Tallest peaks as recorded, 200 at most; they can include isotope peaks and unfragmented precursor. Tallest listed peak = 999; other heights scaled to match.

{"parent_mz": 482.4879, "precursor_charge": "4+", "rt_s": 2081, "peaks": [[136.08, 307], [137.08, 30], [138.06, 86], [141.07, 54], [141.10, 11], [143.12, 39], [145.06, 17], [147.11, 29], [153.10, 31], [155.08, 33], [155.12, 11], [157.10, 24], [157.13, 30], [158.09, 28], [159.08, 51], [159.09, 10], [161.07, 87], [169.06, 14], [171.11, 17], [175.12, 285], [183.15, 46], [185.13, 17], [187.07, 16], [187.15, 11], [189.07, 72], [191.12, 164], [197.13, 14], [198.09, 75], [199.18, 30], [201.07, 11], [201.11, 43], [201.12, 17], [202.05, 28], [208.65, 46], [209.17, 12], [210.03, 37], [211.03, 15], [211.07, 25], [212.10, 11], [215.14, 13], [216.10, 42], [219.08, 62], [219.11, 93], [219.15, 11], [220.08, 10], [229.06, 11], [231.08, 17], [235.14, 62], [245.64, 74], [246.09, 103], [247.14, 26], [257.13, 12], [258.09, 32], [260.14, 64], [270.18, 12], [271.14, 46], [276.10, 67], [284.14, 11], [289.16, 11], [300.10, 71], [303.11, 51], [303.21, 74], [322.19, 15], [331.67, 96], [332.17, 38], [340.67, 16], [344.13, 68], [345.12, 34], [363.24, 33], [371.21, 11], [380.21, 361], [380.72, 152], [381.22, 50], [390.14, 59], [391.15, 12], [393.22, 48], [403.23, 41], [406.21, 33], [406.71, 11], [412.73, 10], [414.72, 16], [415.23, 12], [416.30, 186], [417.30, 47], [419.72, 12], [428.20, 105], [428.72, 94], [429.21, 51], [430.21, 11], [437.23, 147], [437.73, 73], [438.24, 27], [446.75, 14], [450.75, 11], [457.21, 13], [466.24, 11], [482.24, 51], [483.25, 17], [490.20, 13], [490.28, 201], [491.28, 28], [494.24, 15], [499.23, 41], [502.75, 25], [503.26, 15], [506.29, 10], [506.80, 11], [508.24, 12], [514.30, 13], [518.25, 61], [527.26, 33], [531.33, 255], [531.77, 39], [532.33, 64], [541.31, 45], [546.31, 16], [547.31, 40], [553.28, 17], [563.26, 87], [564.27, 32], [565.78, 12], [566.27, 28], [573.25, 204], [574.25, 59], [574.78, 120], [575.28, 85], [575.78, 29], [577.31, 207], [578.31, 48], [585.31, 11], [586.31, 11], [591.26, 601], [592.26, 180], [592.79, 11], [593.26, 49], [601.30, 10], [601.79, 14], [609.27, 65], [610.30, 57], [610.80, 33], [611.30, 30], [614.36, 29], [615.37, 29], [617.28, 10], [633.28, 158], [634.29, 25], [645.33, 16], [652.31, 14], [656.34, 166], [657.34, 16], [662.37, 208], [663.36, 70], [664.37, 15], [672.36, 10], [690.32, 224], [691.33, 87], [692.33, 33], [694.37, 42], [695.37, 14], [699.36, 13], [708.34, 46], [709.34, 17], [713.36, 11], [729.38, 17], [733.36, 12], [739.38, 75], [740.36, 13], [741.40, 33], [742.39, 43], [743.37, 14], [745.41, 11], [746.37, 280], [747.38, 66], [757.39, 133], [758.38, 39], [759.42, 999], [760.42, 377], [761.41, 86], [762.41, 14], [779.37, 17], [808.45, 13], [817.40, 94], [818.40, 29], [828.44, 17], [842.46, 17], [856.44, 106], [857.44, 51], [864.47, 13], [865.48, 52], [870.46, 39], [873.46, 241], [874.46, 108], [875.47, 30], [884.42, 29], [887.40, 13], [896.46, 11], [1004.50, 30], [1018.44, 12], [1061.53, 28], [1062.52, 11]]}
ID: EGMKYVASGMNPMDLKR
How sure: 99%
Other candidates: none
Modified residues: none | Elemental formula: C81H135N23O25S3 | Error: +3.3 ppm | Explained intensity: 59% | Residues whose order the peaks leave open: E1-G2, M3-Y5, M13-D14
Explained peaks: 175.12 (y1) | 303.21 (y2) | 416.30 (y3) | 208.65 (y3²⁺) | 662.37 (y5) | 759.42 (y6) | 380.21 (y6²⁺) | 873.46 (y7) | 437.23 (y7²⁺) | 1004.50 (y8) | 502.75 (y8²⁺) | 1061.53 (y9) | 574.78 (y10²⁺) | 610.30 (y11²⁺) | 187.07 (b2) | 609.27 (b5) | 708.34 (b6) | 779.37 (b7) | 633.28 (b12²⁺) | 158.09 (y1-NH3) | 514.30 (y4-NH3) | 742.39 (y6-NH3) | 371.21 (y6-H2O²⁺) | 856.44 (y7-NH3) | 428.72 (y7-NH3²⁺) | 494.24 (y8-NH3²⁺) | 565.78 (y10-H2O²⁺) | 566.27 (y10-NH3²⁺) | 601.30 (y11-H2O²⁺) | 601.79 (y11-NH3²⁺) | 169.06 (b2-H2O) | 300.10 (b3-H2O) | 428.20 (b4-H2O) | 591.26 (b5-H2O) | 690.32 (b6-H2O) | 159.08 (a2) | 143.12 (int. VA-CO) | 145.06 (int. SG) | 161.07 (int. GM-CO) | 171.11 (int. VA) | 189.07 (int. GM) | 198.09 (int. ASG-H2O) | 212.10 (int. NP) | 216.10 (int. ASG) | 246.09 (int. MN) | 258.09 (int. SGM-H2O) | 260.14 (int. MK) | 276.10 (int. SGM) | 303.11 (int. GMN) | 344.13 (int. PMD) | 390.14 (int. SGMN) | 457.21 (int. PMDL) | 585.31 (int. PMDLK) | 136.08 (Imm-Y) | 137.08 (Imm-Y isotope) | 380.72 (y6²⁺ isotope) | 381.22 (y6²⁺ 2nd isotope) | 391.15 (int. SGMN isotope) | 417.30 (y3 isotope) | 437.73 (y7²⁺ isotope) | 438.24 (y7²⁺ 2nd isotope) | 503.26 (y8²⁺ isotope) | 575.28 (y10²⁺ isotope) | 575.78 (y10²⁺ 2nd isotope) | 592.26 (b5-H2O isotope) | 593.26 (b5-H2O 2nd isotope) | 610.80 (y11²⁺ isotope) | 611.30 (y11²⁺ 2nd isotope) | 663.36 (y5 isotope) | 664.37 (y5 2nd isotope) | 691.33 (b6-H2O isotope) | 692.33 (b6-H2O 2nd isotope) | 709.34 (b6 isotope) | 760.42 (y6 isotope) | 874.46 (y7 isotope) | 875.47 (y7 2nd isotope)

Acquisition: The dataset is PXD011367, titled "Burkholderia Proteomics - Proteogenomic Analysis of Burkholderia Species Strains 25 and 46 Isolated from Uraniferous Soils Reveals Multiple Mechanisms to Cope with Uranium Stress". Sample source (organism): Burkholderia sp. H5.7(2011). Cell pellets lysed in SDS buffer with freeze-thaw and bead beating; SDS-PAGE lanes cut into four sections, in-gel trypsin digestion; nanoLC C18 60 min gradient, Q Exactive HF data-dependent MS/MS; three technical replicates. Digestion of the proteins employed trypsin.